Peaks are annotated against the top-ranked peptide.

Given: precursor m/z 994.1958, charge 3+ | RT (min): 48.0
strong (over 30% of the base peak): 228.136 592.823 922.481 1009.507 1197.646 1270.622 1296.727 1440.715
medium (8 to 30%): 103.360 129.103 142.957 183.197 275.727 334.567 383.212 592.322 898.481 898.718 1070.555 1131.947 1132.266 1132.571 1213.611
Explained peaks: 922.48 -> y8; 1009.51 -> y9 +S; 1213.61 -> y11 +GF; 1270.62 -> y12 +G; 1440.72 -> y14 +GI; 228.14 -> b2 +VQ; 1070.56 -> b10; 592.32 -> b11^2 +L; 1296.73 -> b12 +I; 129.10 -> y1-H2O; 592.82 -> b11^2 M+1
Putative peptide: VQITAQEKGDLIMIGIGGFSPLEGFMTK
Estimated confidence: fairly confident, 90%
Could also be: none close
Modified residues: none
Formula: C134H218N32O40S2
Theoretical neutral mass: 2979.5450 Da
Explained intensity: 62%
Bonds covered: 9 of 27
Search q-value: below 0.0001
From protein: sulfate adenylyltransferase (sat, A0A4P6HMC6)
Neutral mass: 2979.566 Da
Stretches of unproven order: V1-Q2, I3-D10, M13-I14, G15-I16, G18-F19, P21-K28

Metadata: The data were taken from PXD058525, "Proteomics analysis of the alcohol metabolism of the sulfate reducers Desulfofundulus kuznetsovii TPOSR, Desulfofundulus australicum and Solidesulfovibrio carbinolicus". The sample: material: cells; genotype: wild type; treatment: electron donor: ethanol; dose: 20 mM; medium: sulfate basal medium with cobalt and vitamin B12; time: mid-exponential phase. Digest: trypsin. Acquisition details: instrument Orbitrap Exploris 480, fragmentation HCD.